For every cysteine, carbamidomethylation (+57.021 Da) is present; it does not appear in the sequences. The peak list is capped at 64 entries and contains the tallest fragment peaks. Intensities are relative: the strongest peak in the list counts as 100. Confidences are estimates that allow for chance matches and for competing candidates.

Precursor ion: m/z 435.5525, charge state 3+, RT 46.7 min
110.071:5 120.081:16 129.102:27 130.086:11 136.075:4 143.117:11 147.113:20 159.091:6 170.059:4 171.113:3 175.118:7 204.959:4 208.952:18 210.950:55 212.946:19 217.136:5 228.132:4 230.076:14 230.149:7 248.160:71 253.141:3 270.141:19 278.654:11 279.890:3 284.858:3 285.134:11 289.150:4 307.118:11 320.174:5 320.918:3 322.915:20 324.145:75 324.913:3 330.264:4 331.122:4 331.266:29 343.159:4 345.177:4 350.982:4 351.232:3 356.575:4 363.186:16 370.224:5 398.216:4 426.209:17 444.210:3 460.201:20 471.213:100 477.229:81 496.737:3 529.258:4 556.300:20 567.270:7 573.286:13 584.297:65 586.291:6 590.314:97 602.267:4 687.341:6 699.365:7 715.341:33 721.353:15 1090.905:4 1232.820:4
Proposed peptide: WHFIMLNDTK
Estimated probability: 99%
Modified residues: none; Elemental formula: C61H89N15O15S; Precursor error: -2.0 ppm; From protein: Protein arginine N-methyltransferase 9 (PRMT9, Q6P2P2); Location: 152-161; Neutral mass: 1303.636 Da; Stretches of unproven order: W1-H2
Fragment assignments:
147.11 y(1)
248.16 y(2)
363.19 y(3)
477.23 y(4)
590.31 y(5)
721.35 y(6)
324.15 b(2)
471.21 b(3)
584.30 b(4)
715.34 b(5)
129.10 y(1)-H2O
130.09 y(1)-NH3
230.15 y(2)-H2O
345.18 y(3)-H2O
460.20 y(4)-NH3
573.29 y(5)-NH3
556.30 a(4)
687.34 a(5)
228.13 int(LN)
230.08 int(ND)
285.13 int(HF)
331.12 int(NDT)
343.16 int(LND)
398.22 int(HFI)
444.21 int(LNDT)
529.26 int(HFIM)
110.07 Imm-H
120.08 Imm-F
159.09 Imm-W

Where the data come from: Source organism: Homo sapiens. Peptides were generated by digestion with trypsin. Note that fragmentation was by HCD.